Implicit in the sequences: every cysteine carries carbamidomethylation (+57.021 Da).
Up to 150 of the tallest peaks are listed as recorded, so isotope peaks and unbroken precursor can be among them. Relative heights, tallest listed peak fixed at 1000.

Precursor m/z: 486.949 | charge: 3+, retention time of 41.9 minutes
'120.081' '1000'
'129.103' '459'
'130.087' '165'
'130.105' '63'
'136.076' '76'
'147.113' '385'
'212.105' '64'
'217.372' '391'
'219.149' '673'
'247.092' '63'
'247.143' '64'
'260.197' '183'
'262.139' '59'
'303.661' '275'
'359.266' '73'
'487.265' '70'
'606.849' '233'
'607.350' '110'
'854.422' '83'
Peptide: VFPNDKQTGIVIK
Chance of being right: 90%
Runners-up: none close
Mods: none
Formula: C67H111N17O19
Monoisotopic mass: 1457.8242 Da
Cleavages seen: 4 of 12
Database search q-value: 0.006
Protein: Sucrose-6-phosphate hydrolase (scrB, P13522)
Residues: 454-466
Taxon: Streptococcus mutans
Measured neutral mass: 1457.825 Da
Ion assignments: immonium F = 120.081 | y1-H2O = 129.103 | y1-NH3 = 130.087 | y1-H2O isotope = 130.105 | y1 = 147.113 | int PN = 212.105 | a2 = 219.149 | b2 = 247.143 | y2 = 260.197 | y3 = 359.266 | y11^2 = 606.849 | y11^2 isotope = 607.350

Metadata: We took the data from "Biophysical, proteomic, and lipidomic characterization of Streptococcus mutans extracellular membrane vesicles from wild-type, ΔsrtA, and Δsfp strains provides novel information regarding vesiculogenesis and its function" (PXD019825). The specimen is from Streptococcus mutans serotype C. Recorded for this sample: material: cytoplasmic membrane; medium: Terleckyj defined medium; genotype: wild type. The protease here was trypsin. For these measurements the instrument was Q Exactive HF.